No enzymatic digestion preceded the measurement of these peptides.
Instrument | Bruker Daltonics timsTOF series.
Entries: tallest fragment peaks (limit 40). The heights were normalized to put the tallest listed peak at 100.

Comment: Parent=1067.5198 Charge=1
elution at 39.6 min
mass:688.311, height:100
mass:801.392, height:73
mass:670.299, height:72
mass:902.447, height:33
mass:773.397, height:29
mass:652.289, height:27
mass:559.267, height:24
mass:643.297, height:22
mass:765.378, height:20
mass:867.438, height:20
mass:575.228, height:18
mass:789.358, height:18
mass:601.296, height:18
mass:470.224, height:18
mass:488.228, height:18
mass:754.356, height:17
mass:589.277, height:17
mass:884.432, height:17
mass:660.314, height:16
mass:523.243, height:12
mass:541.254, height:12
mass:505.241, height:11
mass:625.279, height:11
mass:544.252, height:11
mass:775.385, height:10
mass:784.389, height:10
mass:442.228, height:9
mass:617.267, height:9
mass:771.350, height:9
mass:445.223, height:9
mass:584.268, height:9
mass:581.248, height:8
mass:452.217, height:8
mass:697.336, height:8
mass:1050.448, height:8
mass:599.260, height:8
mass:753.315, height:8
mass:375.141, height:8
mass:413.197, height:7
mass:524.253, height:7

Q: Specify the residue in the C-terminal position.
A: Phenylalanine, symbol F.

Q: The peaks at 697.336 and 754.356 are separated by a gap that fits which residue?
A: Gap of 57.020 observed, consistent with residue mass 57.021 for glycine (G).

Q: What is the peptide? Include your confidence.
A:
- AEIGSTEITF (99%)

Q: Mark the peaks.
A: 445.223 int(TEIT), 541.254 b6-H2O, 559.267 b6, 660.314 a7, 670.299 b7-H2O, 688.311 b7, 697.336 y6, 754.356 y7, 773.397 a8, 801.392 b8, 867.438 y8, 884.432 b9-H2O, 902.447 b9

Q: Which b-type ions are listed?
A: b6, b7, b8 and b9.

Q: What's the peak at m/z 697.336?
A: It is y6 at m/z 697.336: the last 6 residues (STEITF), charge 1+.